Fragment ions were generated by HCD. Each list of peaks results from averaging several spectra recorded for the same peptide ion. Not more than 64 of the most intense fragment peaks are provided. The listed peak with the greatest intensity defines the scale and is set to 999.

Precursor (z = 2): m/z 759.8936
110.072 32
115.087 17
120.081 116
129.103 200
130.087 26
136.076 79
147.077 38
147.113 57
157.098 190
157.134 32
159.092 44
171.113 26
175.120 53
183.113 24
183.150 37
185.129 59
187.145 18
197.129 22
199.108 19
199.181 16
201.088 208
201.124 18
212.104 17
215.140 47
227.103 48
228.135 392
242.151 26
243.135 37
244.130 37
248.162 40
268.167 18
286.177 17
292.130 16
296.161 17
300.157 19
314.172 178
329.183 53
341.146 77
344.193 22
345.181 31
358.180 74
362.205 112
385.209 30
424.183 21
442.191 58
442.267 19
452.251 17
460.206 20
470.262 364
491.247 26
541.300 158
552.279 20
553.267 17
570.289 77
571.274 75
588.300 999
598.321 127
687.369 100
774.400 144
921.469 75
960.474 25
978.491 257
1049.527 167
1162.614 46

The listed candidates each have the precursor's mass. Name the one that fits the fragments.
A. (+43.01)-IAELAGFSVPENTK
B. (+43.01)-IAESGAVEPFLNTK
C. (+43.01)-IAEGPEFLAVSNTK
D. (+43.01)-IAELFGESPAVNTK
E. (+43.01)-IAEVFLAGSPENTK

Answer: A, (+43.01)-IAELAGFSVPENTK. Matched b and y ions: 16 for A, 6 for B, 6 for C, 8 for D and 8 for E.

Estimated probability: 0.99
Peak annotations: y5 (588.300); b2 (228.135); b4 (470.262); y9 (978.491); int AE (201.088); a1 (129.103); b1 (157.098); int AEL (314.172); y10 (1049.527); b5 (541.300); y7 (774.400); b6 (598.321); imm(F) (120.081); y3 (362.205); y6 (687.369); int PEN (341.146); y5-H2O (570.289); y8 (921.469); y5-NH3 (571.274); int LA (185.129); int PENT (442.191); y1 (147.113); a3 (329.183); int PE (227.103); int EL-CO (215.140); y11 (1162.614); y2 (248.162); int EL (243.135); int LA-CO (157.134); y3-NH3 (345.181); int AELA (385.209); int LAG (242.151); y4 (491.247); y1-NH3 (130.087); y9-H2O (960.474); y3-H2O (344.193); int VP (197.129); int PE-CO (199.108); a4 (442.267); b4-H2O (452.251); int AEL-H2O (296.161); int GFS (292.130)